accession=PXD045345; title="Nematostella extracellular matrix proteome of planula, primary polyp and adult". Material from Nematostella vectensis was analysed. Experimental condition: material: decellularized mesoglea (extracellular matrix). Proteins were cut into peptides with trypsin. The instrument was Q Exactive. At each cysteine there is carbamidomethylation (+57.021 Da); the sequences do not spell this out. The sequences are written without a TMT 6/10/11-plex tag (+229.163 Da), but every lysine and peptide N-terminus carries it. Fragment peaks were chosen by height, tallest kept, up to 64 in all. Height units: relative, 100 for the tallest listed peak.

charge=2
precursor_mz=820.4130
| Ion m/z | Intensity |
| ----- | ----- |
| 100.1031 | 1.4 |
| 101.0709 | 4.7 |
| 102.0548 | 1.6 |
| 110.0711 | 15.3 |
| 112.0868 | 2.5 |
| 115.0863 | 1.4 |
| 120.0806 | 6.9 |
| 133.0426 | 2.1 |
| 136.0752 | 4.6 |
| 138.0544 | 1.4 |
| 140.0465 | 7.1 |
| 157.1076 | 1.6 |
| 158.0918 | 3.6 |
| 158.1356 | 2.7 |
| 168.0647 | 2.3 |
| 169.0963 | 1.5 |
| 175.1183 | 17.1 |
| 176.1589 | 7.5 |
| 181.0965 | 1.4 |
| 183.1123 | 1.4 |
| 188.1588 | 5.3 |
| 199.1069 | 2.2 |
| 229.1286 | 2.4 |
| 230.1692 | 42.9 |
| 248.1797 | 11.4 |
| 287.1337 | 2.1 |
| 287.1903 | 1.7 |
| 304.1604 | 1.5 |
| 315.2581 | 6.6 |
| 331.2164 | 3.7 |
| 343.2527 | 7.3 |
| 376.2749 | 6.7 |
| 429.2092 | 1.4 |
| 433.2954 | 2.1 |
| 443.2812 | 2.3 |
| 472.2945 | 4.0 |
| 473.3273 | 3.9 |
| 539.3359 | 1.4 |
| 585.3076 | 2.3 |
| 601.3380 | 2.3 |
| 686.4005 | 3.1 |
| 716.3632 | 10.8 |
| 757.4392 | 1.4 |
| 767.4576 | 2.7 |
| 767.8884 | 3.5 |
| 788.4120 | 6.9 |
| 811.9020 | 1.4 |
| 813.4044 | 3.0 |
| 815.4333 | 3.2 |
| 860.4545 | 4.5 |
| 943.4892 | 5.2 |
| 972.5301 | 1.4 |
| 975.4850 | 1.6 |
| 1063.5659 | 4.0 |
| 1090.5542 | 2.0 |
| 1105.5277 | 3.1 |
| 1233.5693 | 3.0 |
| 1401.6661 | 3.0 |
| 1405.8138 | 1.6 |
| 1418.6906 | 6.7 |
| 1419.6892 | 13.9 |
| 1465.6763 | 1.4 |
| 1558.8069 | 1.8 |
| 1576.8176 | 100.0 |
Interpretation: IEEDVQFM[+15.9949]VER
Assignment confidence: 0.99
Modified residues: oxidation on M8 | Theoretical neutral mass: 1638.8126 Da | Error: -0.7 ppm | Matched intensity: 37% | Cleavages seen: 9 of 10 | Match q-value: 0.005 | Protein match: Uncharacterized protein (NEMVEDRAFT_v1g223229, A7T734) | Position in protein: 153-163
Annotation: imm Q = 101.0709; imm E = 102.0548; imm R-NH3 = 112.0868; imm F = 120.0806; y1-H2O = 157.1076; y1-NH3 = 158.0918; y1 = 175.1183; tag ion = 230.1692; y2-NH3 = 287.1337; y2 = 304.1604; a1 = 315.2581; b1 = 343.2527; b2 = 472.2945; b3 = 601.3380; b4 = 716.3632; p-CH4SO++ = 788.4120; p-NH3++ = 811.9020; b5 = 815.4333; y7-CH4SO = 860.4545; b6 = 943.4892; y8-CH4SO = 975.4850; b7 = 1090.5542; y10-CH4SO = 1233.5693